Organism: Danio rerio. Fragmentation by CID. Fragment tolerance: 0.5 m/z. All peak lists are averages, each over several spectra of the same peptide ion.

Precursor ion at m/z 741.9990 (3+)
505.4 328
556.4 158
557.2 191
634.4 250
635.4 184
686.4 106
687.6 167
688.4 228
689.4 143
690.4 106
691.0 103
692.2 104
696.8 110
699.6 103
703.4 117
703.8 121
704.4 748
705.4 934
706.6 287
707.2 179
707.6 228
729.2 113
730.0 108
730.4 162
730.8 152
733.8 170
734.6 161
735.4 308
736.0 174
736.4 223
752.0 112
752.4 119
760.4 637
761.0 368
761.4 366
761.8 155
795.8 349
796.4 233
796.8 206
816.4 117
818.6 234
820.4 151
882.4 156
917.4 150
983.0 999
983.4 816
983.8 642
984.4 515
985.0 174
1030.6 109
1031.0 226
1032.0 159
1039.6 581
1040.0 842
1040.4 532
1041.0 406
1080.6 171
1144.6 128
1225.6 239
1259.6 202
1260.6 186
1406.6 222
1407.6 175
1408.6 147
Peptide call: M(ox)YTYEPDDIDFLAENMIK
Match probability: 90%
Modified residues: oxidation on M1 | Elemental formula: C99H146N20O34S2 | Theoretical neutral mass: 2222.9752 Da | Bond coverage: 8 of 17
Peak identities:
505.4: y4
557.2: b4-H2O
634.4: y5
686.4: b5-H2O
688.4: y6-NH3
705.4: y6
706.6: y6 iso1
760.4: b12++
795.8: b13++
818.6: y7
917.4: b15++
983.0: b16++
1080.6: y9
1144.6: b9
1259.6: b10
1260.6: b10 iso1
1406.6: b11
1407.6: b11 iso1